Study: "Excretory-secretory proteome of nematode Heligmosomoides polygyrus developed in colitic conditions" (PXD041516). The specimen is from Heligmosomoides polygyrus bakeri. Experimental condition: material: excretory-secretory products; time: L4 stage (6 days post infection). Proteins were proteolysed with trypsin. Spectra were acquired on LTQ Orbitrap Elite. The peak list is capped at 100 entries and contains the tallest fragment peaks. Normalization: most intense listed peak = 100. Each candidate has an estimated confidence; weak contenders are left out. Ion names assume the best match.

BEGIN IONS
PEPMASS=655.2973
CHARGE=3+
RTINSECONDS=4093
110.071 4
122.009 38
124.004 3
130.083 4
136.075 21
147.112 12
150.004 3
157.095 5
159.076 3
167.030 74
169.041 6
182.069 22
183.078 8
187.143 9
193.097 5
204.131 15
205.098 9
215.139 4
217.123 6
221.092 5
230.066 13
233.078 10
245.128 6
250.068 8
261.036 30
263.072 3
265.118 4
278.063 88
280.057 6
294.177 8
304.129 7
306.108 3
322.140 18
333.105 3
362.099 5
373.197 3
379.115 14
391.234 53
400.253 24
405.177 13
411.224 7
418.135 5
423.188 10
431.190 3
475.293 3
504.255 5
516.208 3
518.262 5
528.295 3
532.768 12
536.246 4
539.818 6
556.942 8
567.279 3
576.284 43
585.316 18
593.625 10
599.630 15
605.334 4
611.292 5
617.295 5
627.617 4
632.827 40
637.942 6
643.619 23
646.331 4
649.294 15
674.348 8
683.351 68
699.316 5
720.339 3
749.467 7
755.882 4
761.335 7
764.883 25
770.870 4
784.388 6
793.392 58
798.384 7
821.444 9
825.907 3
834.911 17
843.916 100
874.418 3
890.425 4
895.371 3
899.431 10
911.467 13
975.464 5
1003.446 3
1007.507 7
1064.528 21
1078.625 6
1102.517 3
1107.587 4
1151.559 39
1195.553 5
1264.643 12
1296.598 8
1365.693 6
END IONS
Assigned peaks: 147.112 [y1+] | 391.234 [y3+] | 528.295 [y4+] | 585.316 [y5+] | 821.444 [y7+] | 411.224 [y7++] | 1007.507 [y9+] | 504.255 [y9++] | 1064.528 [y10+] | 532.768 [y10++] | 1151.559 [y11+] | 576.284 [y11++] | 1264.643 [y12+] | 632.827 [y12++] | 1365.693 [y13+] | 683.351 [y13++] | 764.883 [y14++] | 793.392 [y15++] | 843.916 [y16++] | 278.063 [b2+] | 379.115 [b3+] | 567.279 [y11-H2O++] | 674.348 [y13-H2O++] | 755.882 [y14-H2O++] | 784.388 [y15-H2O++] | 834.911 [y16-H2O++] | 899.431 [y17-NH3++] | 261.036 [b2-NH3+] | 122.009 [a1+] | 250.068 [a2+] | 649.294 [precursor-H2O+++] | 159.076 [int. TG] | 187.143 [int. TL-CO] | 193.097 [int. GY-CO] | 215.139 [int. TL] | 221.092 [int. GY] | 245.128 [int. PF] | 265.118 [int. YT] | 304.129 [int. TGY-H2O] | 322.140 [int. TGY] | 423.188 [int. TGYT] | 110.071 [H immonium] | 136.075 [Y immonium]
Rank 1: C[Methylthio]QTGYTLSGGEHVGHPFK [0.99]
PTMs: methylthio (MMTS) blocking on C1
Theoretical neutral mass: 1962.8717 Da
Intensity explained: 66%
Bonds covered: 13 of 17
Protein match: Sushi domain-containing protein (HPBE_LOCUS13571, A0A183FY74)
Location: 116-133
Residues the ladder does not order: C1-Q2, G10-E11, H12-V13, P16-F17